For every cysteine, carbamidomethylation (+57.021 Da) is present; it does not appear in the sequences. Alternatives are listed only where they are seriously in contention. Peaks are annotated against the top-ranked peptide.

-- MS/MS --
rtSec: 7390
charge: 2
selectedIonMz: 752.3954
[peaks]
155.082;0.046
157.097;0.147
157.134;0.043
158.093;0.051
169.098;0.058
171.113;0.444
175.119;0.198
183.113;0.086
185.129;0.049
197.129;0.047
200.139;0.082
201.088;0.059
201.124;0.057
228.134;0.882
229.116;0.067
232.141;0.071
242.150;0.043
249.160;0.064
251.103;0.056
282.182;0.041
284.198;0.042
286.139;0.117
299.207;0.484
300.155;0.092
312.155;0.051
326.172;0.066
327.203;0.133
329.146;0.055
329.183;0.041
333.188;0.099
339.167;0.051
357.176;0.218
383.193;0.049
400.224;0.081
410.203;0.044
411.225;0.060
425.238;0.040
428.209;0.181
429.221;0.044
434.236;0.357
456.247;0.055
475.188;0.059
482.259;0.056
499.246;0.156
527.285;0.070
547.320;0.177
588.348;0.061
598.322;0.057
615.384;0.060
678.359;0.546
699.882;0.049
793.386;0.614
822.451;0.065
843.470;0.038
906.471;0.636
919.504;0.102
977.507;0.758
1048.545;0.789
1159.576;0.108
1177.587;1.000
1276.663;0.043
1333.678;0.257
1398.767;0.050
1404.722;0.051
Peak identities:
157.10,int. GV
157.13,int. AL-CO
158.09,y1-NH3+
171.11,b2+
175.12,y1+
185.13,int. AL
200.14,a3+
201.09,int. EA
228.13,b3+
232.14,y2+
286.14,int. GVE
299.21,a4+
300.16,int. VEA
327.20,b4+
333.19,y3+
357.18,int. AGVE
434.24,y4+
456.25,b5+
527.29,b6+
547.32,y5+
598.32,b7+
678.36,y6+
793.39,y7+
906.47,y8+
977.51,y9+
1048.55,y10+
1159.58,y11-H2O+
1177.59,y11+
1276.66,y12+
1333.68,y13+
1404.72,y14+
Best match: VAGVEAALDMITTGR
Assignment confidence: confident
Molecular formula: C63H110N18O22S
Calculated monoisotopic mass: 1502.7763 Da
Error: -0.0 ppm
Explained intensity: 81%
Precursor neutral mass: 1502.776 Da

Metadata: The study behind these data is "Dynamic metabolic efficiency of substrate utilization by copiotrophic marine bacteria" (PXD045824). Species in the dataset: Alteromonas macleodii and Ruegeria pomeroyi DSS-3. Sample conditions: strain: DSS-3; material: cells; medium: acetate. The protein sample was treated with trypsin for digestion. The instrument in this experiment was Orbitrap Fusion.